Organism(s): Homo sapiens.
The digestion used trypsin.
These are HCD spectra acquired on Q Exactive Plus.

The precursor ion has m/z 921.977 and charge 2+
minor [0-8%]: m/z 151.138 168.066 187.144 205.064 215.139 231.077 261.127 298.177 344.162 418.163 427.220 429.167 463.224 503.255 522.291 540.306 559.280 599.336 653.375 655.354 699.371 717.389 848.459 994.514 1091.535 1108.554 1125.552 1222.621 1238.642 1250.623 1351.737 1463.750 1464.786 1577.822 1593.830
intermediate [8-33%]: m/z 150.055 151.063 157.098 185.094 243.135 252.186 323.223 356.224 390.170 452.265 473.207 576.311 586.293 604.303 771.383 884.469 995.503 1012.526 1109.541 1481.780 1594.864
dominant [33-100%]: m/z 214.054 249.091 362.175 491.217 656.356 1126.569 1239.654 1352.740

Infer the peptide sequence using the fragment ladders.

Precursor: m/z 921.977; charge: 2+; neutral mass: 1841.939 Da.

y-ion ladder, read starting at the C-terminus, from H2O plus a proton (19.018):
y1 151.138: +132.120 = K(+4.03)
y2 252.186: +101.048 = T
y3 323.223: +71.037 = A
y4 452.265: +129.042 = E
y5 599.336: +147.071 = F
y6 656.356: +57.020 = G
y7 771.383: +115.027 = D
y8 884.469: +113.086 = L/I
y9 1012.526: +128.057 = Q
y10 1126.569: +114.043 = N
y11 1239.654: +113.085 = L/I
y12 1352.740: +113.086 = L/I
y13 1481.780: +129.040 = E
y14 1594.864: +113.084 = L/I
Step from the last y ion to MH+: 248.08 = a gap, perhaps M(+15.99) + T

b series (read from the N-terminus; start 1.007, a proton):
b2 249.091: +248.084 = a gap, perhaps M(+15.99) + T
b3 362.175: +113.084 = L/I
b4 491.217: +129.042 = E
b5 604.303: +113.086 = L/I
b6 717.389: +113.086 = L/I

These steps get as far as <gap 248.084>LELLNQLDGFEATK[Label:2H(4)], leaving the gaps open. L = Leu or Ile.

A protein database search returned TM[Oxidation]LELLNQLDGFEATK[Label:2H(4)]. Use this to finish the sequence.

Gap 248.084 -> TM[Oxidation] (248.083)
Total: 1841.938 Da calculated, 1841.939 Da from the precursor.

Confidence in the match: almost certain
What each peak is:
ion	m/z
y1 +K[Label:2H(4)]	151.138
y2 +T	252.186
y3 +A	323.223
y4 +E	452.265
y5 +F	599.336
y6 +G	656.356
y7 +D	771.383
y8 +L	884.469
y9 +Q	1012.526
y10 +N	1126.569
y11 +L	1239.654
y12 +L	1352.740
y13 +E	1481.780
y14 +L	1594.864
b2 +TM[Oxidation]	249.091
b3 +L	362.175
b4 +E	491.217
b5 +L	604.303
b6 +L	717.389
y9-H2O	994.514
y9-NH3	995.503
y10-H2O	1108.554
y10-NH3	1109.541
y11-NH3	1222.621
b2-CH4SO	185.094
b2-H2O	231.077
b3-CH4SO	298.177
b3-H2O	344.162
b4-CH4SO	427.220
b4-H2O	473.207
b5-CH4SO	540.306
b5-H2O	586.293
b6-H2O	699.371
a4	463.224
a5	576.311
int(LE-CO)	215.139
int(LE)	243.135
int(M[Oxidation]L)	261.127
int(M[Oxidation]LE)	390.170
int(M[Oxidation]LEL)	503.255